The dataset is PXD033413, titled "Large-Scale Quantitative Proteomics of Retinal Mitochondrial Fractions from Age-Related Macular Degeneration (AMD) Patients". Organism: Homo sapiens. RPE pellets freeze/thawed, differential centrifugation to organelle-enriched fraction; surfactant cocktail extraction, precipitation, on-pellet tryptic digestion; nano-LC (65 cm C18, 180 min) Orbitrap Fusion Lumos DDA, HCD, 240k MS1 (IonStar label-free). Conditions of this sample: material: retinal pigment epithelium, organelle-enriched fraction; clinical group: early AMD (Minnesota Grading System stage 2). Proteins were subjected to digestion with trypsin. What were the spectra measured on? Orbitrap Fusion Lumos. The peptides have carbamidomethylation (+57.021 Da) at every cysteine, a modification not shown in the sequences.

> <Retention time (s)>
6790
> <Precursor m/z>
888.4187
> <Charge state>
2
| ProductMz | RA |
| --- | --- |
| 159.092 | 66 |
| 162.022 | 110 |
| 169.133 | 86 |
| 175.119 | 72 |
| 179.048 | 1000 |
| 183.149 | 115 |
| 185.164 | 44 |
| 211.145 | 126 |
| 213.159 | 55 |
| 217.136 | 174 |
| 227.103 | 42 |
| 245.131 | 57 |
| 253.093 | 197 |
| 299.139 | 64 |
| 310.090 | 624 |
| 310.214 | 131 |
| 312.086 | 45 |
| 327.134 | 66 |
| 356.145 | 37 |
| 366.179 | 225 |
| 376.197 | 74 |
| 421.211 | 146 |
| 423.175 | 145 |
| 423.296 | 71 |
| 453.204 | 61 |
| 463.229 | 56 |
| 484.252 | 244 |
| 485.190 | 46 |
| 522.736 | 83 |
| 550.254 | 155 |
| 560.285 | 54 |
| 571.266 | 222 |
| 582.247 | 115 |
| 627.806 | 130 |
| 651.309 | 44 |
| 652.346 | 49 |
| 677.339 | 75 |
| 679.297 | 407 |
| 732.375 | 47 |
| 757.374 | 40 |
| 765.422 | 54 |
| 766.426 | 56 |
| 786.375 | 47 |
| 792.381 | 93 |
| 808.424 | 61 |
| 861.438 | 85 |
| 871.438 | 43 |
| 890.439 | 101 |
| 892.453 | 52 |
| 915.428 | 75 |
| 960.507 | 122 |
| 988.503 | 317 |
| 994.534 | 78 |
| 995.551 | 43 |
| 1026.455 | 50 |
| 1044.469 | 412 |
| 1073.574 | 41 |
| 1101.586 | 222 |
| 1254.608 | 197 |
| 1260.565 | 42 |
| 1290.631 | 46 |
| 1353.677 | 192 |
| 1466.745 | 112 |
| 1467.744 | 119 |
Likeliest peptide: DHLPPPEEEPLVLMC [0.99]
Modifications: only the fixed ones
Calculated mass: 1774.8270 Da
Intensity explained: 71%
Cleavages seen: 12 of 14
Organism: Homo sapiens
Observed mass: 1774.823 Da
What each peak is: 179.048 (y1+), 183.149 (internal LP-CO), 185.164 (internal LV-CO), 211.145 (internal LP), 213.159 (internal LV), 217.136 (internal LM-CO), 227.103 (internal PE), 245.131 (internal LM), 253.093 (b2+), 310.090 (y2+), 310.214 (internal PLV), 356.145 (internal PEE), 366.179 (b3+), 421.211 (internal PPPE), 423.175 (y3+), 423.296 (internal PLVL), 463.229 (b4+), 485.190 (internal PEEE), 522.736 (b9++), 550.254 (internal PPPEE), 560.285 (b5+), 571.266 (b10++), 582.247 (internal PPEEE), 627.806 (b11++), 677.339 (b12++), 679.297 (internal PPPEEE), 732.375 (y6+), 786.375 (b7+), 861.438 (y7+), 915.428 (b8+), 1026.455 (b9-H2O+), 1044.469 (b9+), 1254.608 (b11+), 1353.677 (b12+), 1466.745 (b13+), 1467.744 (b13+ isotope)